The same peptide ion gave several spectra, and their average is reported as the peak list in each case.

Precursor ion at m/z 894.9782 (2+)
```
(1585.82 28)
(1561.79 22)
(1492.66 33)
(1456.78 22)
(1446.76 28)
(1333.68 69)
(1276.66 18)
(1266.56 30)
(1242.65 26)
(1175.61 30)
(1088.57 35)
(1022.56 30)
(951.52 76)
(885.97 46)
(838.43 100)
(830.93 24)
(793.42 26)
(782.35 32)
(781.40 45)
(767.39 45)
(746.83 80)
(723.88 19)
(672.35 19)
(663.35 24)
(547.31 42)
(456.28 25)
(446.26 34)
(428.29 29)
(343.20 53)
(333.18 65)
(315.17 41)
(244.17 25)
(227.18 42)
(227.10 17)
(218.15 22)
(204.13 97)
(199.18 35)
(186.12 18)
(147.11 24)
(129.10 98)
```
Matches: {"KVDIGTSHIAGYTLEGK": "confident, 99%"}
PTMs: none
Formula: C79H129N21O26
Calculated monoisotopic mass: 1787.9418 Da
Share of listed intensity explained: 74%
Bond coverage: 14 of 16
Organism: Escherichia coli
Residues whose order the peaks leave open: H8-I9, G11-Y12
Assignments: 129.10 (y1-H2O), 204.13 (y2), 951.52 (b9), 1333.68 (y13), 333.18 (y3), 343.20 (b3), 885.97 (parent-H2O²⁺), 781.40 (y15²⁺), 767.39 (y7), 547.31 (y5), 315.17 (y3-H2O), 1088.57 (y10), 446.26 (y4), 1022.56 (b10), 1175.61 (y11), 428.29 (a4), 1446.76 (y14), 1585.82 (b15), 1242.65 (b12), 793.42 (b15²⁺), 456.28 (b4), 663.35 (b13-H2O²⁺), 830.93 (y16²⁺), 147.11 (y1), 1561.79 (y15), 1456.78 (b14), 672.35 (b13²⁺), 723.88 (y14²⁺), 186.12 (y2-H2O), 1276.66 (y12)

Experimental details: The sample was taken from Escherichia coli. The fragmentation method was HCD.